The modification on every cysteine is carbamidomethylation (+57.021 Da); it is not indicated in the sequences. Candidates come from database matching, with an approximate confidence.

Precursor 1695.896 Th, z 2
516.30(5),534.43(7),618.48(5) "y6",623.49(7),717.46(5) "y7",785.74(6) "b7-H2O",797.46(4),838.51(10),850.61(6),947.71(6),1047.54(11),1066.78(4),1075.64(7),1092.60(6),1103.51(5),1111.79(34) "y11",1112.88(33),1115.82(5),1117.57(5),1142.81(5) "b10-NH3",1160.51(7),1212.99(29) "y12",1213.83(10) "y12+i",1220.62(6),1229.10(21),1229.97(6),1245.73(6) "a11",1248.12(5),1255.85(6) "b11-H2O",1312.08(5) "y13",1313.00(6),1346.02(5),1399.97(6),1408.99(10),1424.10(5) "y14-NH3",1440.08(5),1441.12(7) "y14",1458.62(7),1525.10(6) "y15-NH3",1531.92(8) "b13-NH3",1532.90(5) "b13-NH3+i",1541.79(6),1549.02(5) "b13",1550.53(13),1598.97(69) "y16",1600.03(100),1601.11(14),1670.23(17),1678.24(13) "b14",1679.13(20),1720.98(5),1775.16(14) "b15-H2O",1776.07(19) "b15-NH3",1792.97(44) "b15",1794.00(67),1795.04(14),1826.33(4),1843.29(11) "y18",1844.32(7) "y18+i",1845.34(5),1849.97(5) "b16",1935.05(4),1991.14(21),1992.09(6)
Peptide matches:
#1 EYAIVNLDQLNKFEDGTEVTPALLVESGVVK (confidence 0.90)
Calculated monoisotopic mass: 3389.7606 Da | Share of listed intensity explained: 40% | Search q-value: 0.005 | Protein match: Large ribosomal subunit protein uL15 (rplO, A6QJ73) | Residues whose order the peaks leave open: E1-F13, P21-L24, E26-K31

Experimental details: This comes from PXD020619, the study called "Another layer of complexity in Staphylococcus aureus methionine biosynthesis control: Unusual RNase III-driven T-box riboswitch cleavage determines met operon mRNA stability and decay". The sample under study is from Staphylococcus aureus subsp. aureus str. Newman. Proteins were digested with trypsin. Peptide fragmentation: CID. Fragments were measured at unit resolution, so match them within 0.5 m/z.